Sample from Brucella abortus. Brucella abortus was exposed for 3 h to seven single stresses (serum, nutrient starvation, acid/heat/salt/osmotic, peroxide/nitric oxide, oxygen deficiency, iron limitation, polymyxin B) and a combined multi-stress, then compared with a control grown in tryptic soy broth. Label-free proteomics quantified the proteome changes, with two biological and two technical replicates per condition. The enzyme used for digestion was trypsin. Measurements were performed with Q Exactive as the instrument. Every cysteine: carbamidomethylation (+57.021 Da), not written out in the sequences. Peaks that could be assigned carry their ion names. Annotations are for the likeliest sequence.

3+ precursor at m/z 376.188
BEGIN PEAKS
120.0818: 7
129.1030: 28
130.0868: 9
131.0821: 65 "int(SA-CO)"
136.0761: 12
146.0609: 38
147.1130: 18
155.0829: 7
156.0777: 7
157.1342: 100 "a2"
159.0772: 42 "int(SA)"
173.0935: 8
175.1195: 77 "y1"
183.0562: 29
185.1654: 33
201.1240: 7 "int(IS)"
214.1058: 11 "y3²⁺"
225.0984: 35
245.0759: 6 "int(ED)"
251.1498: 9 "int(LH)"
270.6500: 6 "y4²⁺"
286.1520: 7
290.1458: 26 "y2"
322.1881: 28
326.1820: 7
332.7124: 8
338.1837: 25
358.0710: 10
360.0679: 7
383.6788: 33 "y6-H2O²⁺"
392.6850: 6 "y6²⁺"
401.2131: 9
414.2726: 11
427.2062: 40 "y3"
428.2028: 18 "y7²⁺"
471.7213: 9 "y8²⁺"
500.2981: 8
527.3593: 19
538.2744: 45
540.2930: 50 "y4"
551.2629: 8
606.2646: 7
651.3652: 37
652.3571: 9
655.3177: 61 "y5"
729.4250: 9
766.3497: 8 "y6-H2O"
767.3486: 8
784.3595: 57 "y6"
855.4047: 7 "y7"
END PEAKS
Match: AISAEDLHDR
Conf.: confident
Calculated mass: 1125.5415 Da | Share of listed intensity explained: 56% | Backbone bonds with an ion: 8 of 9 | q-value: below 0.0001 | From protein: Phospho-2-dehydro-3-deoxyheptonate aldolase (dhs, Q57DB6) | Position in protein: 410-419 | Order not fixed by the main ion series: A1-I2